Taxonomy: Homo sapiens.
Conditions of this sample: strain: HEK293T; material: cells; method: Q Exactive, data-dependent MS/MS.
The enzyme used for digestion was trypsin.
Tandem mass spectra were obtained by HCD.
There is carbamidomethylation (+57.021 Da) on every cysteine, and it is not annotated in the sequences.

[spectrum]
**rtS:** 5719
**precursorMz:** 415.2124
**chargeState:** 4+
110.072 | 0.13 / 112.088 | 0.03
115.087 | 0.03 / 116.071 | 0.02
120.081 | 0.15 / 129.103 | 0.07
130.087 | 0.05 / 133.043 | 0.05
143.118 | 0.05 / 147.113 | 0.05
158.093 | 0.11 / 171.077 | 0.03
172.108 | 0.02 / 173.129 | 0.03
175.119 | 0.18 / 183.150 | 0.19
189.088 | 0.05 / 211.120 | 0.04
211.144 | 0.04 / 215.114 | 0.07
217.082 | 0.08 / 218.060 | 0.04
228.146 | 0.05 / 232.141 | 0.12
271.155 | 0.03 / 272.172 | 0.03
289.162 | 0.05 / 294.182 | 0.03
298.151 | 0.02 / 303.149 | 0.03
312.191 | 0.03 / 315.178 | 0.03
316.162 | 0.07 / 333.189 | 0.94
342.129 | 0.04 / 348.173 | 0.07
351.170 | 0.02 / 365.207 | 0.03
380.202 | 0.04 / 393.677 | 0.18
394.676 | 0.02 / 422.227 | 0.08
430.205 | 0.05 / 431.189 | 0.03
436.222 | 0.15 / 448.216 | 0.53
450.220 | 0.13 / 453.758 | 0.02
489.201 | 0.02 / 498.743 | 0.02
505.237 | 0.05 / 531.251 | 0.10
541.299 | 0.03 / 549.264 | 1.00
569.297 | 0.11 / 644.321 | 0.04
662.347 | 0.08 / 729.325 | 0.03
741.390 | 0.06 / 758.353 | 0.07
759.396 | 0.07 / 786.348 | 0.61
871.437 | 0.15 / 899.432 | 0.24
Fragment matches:
175.119: y1 +R
232.141: y2 +G
333.189: y3 +T
448.216: y4 +D
549.264: y5 +T
662.347: y6 +I
759.396: y7 +P
380.202: y7^2
228.146: b2 +AR
365.207: b3 +H
422.227: b4 +G
569.297: b5 +F
729.325: b6 +C
786.348: b7 +G
393.677: b7^2
899.432: b8 +I
450.220: b8^2
498.743: b9^2 +P
158.093: y1-NH3
215.114: y2-NH3
315.178: y3-H2O
316.162: y3-NH3
430.205: y4-H2O
431.189: y4-NH3
531.251: y5-H2O
741.390: y7-H2O
211.120: b2-NH3
541.299: a5
758.353: a7
871.437: a8
183.150: int IP-CO
189.088: int TD-CO
211.144: int IP
217.082: int TD
218.060: int CG
294.182: int PIT-H2O
312.191: int PIT
110.072: Imm-H
112.088: Imm-R-NH3
120.081: Imm-F
133.043: Imm-C(cam)
Peptide: ARHGFCGIPITDTGR, probability 99%
Modifications: only the fixed ones; Calculated monoisotopic mass: 1656.8155 Da; Cleavages seen: 13 of 14; Source protein: Inosine-5'-monophosphate dehydrogenase 2 (IMPDH2, P12268); Observed mass: 1656.820 Da; Stretches of unproven order: A1-R2